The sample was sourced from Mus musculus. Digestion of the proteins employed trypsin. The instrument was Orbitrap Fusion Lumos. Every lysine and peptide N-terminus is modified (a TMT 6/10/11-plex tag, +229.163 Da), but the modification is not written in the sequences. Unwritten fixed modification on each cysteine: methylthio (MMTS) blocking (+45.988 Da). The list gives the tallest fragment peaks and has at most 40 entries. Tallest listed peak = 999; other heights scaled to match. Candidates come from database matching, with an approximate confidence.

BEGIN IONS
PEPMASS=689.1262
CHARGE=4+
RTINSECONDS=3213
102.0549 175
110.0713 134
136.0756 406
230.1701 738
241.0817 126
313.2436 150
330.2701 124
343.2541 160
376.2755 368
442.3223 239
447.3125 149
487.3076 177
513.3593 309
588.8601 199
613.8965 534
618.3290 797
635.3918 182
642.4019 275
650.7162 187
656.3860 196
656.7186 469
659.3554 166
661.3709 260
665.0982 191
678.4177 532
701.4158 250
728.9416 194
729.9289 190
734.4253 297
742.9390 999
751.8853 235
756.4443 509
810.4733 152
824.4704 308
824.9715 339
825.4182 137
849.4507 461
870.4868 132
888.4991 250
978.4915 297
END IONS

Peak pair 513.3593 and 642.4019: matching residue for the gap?
The gap is 129.0426, which matches glutamate (E), residue mass 129.0426.

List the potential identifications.
LVAENLKEEYQEDGKEAT [secure]

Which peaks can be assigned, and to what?
734.43 (y5); 849.45 (y6); 978.49 (y7); 343.25 (b1); 442.32 (b2); 513.36 (b3); 642.40 (b4); 756.44 (b5); 613.90 (b7²⁺); 678.42 (b8²⁺); 742.94 (b9²⁺); 824.47 (b10²⁺); 888.50 (b11²⁺); 102.05 (y1-H2O); 487.31 (int(KE)); 659.36 (int(EDGK)); 136.08 (Y immonium); 230.17 (cleaved tag); 824.97 (b10²⁺ isotope)

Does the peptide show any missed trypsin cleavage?
Missed cleavages: 2; C-terminal to K7 and K15.

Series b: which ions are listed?
b1, b2, b3, b4, b5, b7, b8, b9, b10 and b11.

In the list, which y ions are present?
y5, y6 and y7.

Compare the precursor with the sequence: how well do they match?
m/z (calc) = 689.1258; error = +0.6 ppm.